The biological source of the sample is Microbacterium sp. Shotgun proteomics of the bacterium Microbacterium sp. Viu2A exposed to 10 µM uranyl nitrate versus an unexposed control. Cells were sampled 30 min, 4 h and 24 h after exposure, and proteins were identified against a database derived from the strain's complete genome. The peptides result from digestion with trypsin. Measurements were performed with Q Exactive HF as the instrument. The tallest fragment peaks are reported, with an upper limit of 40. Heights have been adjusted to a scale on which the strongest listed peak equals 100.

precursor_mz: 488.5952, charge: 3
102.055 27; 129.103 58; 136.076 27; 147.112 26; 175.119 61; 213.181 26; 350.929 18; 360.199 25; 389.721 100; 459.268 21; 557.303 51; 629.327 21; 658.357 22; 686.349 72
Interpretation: RTAVEEYRVQGR
Confidence in the match: 0.90
Modified residues: none
Molecular formula: C61H102N22O20
Calculated mass: 1462.7641 Da
Fragment ions:
102.055 27 (immonium E); 129.103 58 (none); 136.076 27 (immonium Y); 147.112 26 (none); 175.119 61 (y1); 213.181 26 (none); 350.929 18 (none); 360.199 25 (y3); 389.721 100 (y6(2+)); 459.268 21 (y4); 557.303 51 (b5); 629.327 21 (none); 658.357 22 (a6); 686.349 72 (b6)